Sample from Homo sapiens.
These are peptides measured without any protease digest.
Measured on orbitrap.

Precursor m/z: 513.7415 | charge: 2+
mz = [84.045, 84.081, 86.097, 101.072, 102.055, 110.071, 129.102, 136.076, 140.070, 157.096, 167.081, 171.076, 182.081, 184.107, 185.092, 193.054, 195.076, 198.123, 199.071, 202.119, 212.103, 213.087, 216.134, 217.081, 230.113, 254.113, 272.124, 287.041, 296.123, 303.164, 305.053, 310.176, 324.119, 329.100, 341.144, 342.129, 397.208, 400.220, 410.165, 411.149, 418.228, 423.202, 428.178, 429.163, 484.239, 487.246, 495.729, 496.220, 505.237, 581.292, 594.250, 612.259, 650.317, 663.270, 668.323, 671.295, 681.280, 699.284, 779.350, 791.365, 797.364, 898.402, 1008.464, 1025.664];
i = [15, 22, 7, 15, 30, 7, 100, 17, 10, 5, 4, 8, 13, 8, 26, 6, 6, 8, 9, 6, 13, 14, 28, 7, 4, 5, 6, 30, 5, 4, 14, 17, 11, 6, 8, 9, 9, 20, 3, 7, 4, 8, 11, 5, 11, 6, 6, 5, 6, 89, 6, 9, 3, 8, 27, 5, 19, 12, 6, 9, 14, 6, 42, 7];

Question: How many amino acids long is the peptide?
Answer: 9 residues long.

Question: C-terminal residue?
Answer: That is tyrosine (Y).

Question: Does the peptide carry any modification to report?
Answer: No.

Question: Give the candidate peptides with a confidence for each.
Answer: QTESPSSKY
ID confidence: 0.99
Not ruled out: none close

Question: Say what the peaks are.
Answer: 84.045 is imm. E-H2O; 84.081 is imm. K-NH3; 101.072 is a1; 102.055 is imm. E; 136.076 is imm. Y; 182.081 is y1; 202.119 is a2; 212.103 is b2-H2O; 213.087 is b2-NH3; 230.113 is b2; 254.113 is internal SPS-H2O; 272.124 is internal SPS; 303.164 is internal SSK; 310.176 is y2; 341.144 is b3-H2O; 342.129 is b3-NH3; 397.208 is y3; 400.220 is internal PSSK; 423.202 is b8²⁺; 428.178 is b4-H2O; 429.163 is b4-NH3; 484.239 is y4; 581.292 is y5; 612.259 is b6-H2O; 650.317 is y6-H2O; 668.323 is y6; 699.284 is b7-H2O; 779.350 is y7-H2O; 797.364 is y7

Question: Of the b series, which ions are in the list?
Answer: b2 and b8.